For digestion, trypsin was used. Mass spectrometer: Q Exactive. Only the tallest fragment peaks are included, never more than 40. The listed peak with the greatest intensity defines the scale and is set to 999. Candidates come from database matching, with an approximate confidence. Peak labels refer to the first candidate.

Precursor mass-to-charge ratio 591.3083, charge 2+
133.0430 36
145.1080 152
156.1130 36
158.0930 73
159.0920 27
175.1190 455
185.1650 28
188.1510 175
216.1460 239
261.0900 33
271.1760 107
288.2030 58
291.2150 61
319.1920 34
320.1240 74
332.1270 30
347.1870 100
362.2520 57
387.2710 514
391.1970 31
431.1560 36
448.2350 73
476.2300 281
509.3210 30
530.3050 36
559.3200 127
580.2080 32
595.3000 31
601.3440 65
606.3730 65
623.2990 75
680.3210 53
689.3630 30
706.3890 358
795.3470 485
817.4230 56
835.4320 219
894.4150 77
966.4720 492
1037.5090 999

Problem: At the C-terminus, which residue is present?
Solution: Residue: arginine (R).

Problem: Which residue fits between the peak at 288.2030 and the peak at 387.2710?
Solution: The observed gap, 99.0680, agrees with the residue mass of valine (V), 99.0684.

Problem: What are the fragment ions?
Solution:
y1+ +R: 175.12
y2+ +L: 288.20
y3+ +V: 387.27
y5+ +GD: 559.32
y6+ +F: 706.39
y7+ +E: 835.43
y8+ +M: 966.47
b1+ +[iTRAQ4plex]-A: 216.15
b2+ +M: 347.19
b3+ +E: 476.23
b4+ +F: 623.30
b5+ +G: 680.32
b6+ +D: 795.35
b7+ +V: 894.42
y1-NH3+: 158.09
y2-NH3+: 271.18
y6-NH3+: 689.36
y7-H2O+: 817.42
a1+: 188.15
a2+: 319.19
a3+: 448.24
a4+: 595.30
int. ME: 261.09
int. FGD: 320.12
intact tag: 145.11

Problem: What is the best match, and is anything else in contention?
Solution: [iTRAQ4plex]-AMEFGDVLR (99%)

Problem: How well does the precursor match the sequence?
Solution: Compared with the calculated m/z (591.3089), the error amounts to -1.0 ppm.

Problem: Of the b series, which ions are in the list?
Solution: b1, b2, b3, b4, b5, b6 and b7.

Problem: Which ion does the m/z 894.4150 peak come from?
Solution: The peak at m/z 894.4150 is the ion b7+, which here means the first 7 residues (AMEFGDV), charge 1+.

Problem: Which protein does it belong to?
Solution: EF-hand calcium-binding domain-containing protein 6 (Efcab6, Q6P1E8), residues 1108 to 1116.